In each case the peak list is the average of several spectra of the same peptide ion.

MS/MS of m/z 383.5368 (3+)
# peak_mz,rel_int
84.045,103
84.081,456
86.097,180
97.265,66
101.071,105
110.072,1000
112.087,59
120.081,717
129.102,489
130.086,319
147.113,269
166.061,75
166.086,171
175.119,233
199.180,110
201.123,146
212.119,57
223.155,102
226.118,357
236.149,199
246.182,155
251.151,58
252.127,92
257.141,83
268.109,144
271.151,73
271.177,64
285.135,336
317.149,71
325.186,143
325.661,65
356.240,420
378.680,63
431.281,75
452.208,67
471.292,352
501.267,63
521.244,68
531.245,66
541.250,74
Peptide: FHQQHPQVK
How sure: 0.99
Close rivals: nothing close
Chemical formula: C52H77N17O13
Cleavages seen: 6 of 8
From protein: HTH-type transcriptional regulator AbgR (abgR, P77744)
Location: 117-125
Assignments: immonium Q-17 84.045; immonium K-17 84.081; immonium Q 101.071; immonium H 110.072; immonium F 120.081; y1-18 129.102; y1-17 130.086; y1 147.113; internal PQ 226.118; y4^2+ 236.149; y2 246.182; a2 257.141; b2 285.135; internal PQV 325.186; y4 471.292; y8^2+ 501.267; internal HQQH 531.245; b4 541.250

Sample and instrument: The sample analysed here came from Escherichia coli. The method of fragmentation was HCD.